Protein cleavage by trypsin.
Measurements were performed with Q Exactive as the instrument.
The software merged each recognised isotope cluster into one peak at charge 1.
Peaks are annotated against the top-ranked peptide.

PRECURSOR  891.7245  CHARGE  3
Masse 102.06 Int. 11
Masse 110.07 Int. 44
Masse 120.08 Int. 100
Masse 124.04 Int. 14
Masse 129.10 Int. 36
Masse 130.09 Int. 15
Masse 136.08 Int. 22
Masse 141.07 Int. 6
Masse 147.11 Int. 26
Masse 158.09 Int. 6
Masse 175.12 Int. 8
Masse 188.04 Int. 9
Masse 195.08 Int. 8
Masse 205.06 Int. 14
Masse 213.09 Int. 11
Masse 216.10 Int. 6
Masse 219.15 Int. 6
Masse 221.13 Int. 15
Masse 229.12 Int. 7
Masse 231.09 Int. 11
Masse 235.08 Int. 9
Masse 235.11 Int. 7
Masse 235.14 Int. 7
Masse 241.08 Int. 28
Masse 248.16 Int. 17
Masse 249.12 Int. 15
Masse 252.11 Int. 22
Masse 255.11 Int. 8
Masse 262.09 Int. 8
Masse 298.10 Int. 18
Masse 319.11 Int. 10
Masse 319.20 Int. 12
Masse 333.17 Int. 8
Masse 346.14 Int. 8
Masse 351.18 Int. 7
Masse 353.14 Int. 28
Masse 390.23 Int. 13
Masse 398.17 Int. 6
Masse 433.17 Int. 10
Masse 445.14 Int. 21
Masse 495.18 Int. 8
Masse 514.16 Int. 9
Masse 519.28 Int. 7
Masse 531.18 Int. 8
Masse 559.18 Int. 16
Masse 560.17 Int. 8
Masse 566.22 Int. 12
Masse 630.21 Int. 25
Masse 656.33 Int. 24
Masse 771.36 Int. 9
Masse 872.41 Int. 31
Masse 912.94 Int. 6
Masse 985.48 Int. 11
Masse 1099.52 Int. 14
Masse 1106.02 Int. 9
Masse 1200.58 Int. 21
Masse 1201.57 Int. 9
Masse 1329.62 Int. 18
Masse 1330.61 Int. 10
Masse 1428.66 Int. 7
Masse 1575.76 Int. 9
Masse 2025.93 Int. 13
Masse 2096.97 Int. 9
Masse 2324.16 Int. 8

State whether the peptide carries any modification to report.
The answer is yes: oxidation on M4.

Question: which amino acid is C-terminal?
K (lysine).

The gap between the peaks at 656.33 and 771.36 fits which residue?
Spacing 115.03 -> aspartate (D), residue mass 115.03.

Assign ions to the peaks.
147.11 [y1], 248.16 [y2], 319.20 [y3], 390.23 [y4], 519.28 [y5], 656.33 [y6], 771.36 [y7], 872.41 [y8], 985.48 [y9], 1099.52 [y10], 1200.58 [y11], 1329.62 [y12], 1575.76 [y14], 2025.93 [y18], 2096.97 [y19], 1106.02 [y20^2+], 129.10 [y1-H2O], 130.09 [y1-NH3], 241.08 [b2-H2O], 298.10 [b3-H2O], 445.14 [b4-H2O], 559.18 [b5-H2O], 560.17 [b5-NH3], 630.21 [b6-H2O], 102.06 [a1], 231.09 [a2], 205.06 [int. GM(ox)], 216.10 [int. TN], 221.13 [int. FT-CO], 229.12 [int. VE], 249.12 [int. FT], 262.09 [int. M(ox)N], 319.11 [int. GM(ox)N], 110.07 [imm. H], 120.08 [imm. F]

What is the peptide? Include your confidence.
EEGM(ox)NASDFTFVETNLTDHEAATK
Match confidence: 99%
Other candidates: none